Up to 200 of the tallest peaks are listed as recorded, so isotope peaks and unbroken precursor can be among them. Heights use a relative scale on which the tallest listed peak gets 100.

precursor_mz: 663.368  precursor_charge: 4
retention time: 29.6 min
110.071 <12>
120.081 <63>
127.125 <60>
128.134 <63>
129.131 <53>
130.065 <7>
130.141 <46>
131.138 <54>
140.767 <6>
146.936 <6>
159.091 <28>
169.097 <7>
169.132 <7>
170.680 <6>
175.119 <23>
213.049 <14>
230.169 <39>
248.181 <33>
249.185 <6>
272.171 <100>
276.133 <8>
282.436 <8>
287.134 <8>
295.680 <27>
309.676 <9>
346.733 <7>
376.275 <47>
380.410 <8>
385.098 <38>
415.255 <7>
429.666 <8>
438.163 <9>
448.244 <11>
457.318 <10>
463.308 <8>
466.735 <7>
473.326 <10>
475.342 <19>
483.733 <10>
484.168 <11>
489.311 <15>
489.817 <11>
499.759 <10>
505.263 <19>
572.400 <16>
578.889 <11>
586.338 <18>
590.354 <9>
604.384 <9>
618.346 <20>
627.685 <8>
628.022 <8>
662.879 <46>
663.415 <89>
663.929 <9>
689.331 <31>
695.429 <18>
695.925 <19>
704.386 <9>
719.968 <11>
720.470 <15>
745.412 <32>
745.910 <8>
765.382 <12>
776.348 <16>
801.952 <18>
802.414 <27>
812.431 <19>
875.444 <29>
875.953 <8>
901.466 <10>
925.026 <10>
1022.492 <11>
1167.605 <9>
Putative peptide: unidentified

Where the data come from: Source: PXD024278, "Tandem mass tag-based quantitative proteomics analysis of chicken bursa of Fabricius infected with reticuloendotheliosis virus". Sample organism: Gallus gallus. The proteins had been digested by trypsin. Precursors were fragmented using HCD; instrument: Q Exactive Plus.